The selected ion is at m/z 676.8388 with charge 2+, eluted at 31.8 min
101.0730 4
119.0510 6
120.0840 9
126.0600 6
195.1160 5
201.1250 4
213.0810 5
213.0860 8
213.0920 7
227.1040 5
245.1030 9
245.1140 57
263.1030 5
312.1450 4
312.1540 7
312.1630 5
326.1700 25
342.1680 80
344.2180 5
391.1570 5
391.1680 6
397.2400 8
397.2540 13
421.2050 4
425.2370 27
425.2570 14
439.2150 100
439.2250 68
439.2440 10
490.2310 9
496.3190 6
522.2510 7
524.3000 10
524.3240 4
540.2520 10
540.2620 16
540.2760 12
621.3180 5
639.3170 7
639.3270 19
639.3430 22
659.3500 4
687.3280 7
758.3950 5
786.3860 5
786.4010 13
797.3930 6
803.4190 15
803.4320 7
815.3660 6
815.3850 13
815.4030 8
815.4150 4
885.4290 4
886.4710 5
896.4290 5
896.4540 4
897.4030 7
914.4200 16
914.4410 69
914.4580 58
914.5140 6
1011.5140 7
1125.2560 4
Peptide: VPDLVDFQPPPE
Match probability: 0.99
Mods: none | Formula: C63H93N13O20 | Calculated monoisotopic mass: 1351.6660 Da | Error: -2.2 ppm | Intensity explained: 52% | Backbone bonds with an ion: 8 of 11 | Protein's organism: Homo sapiens | Precursor neutral mass: 1351.663 Da | Residues the ladder does not order: V1-D3, P11-E12
Annotation: 213.0860 [int(PD)], 227.1040 [y2-H2O], 245.1140 [y2], 263.1030 [int(DF)], 312.1540 [b3], 326.1700 [int(PDL)], 342.1680 [y3], 391.1570 [int(DFQ)], 397.2400 [a4], 421.2050 [y4-H2O], 425.2370 [b4], 439.2150 [y4], 490.2310 [int(VDFQ)], 524.3000 [b5], 540.2620 [int(PDLVD)], 621.3180 [b6-H2O], 639.3270 [b6], 687.3280 [int(PDLVDF)], 786.4010 [b7], 896.4540 [b8-H2O], 914.4580 [b8], 1011.5140 [b9]

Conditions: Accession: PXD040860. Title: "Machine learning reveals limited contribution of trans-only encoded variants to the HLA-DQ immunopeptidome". The sample was sourced from Homo sapiens. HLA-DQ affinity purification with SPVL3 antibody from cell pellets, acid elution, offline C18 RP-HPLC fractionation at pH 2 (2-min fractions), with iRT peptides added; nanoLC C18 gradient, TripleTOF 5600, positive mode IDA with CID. Experimental condition: run type: fraction series; strain: IHW09084; material: HLA-homozygous B lymphoblastoid cells; medium: RPMI with 15% fetal bovine serum and sodium pyruvate; extract: HLA-DQ-bound peptides (SPVL3 antibody affinity eluate); fraction: RP-HPLC fraction 23. These peptides were analyzed without prior protease digestion. The mass spectrometer was TripleTOF 5600.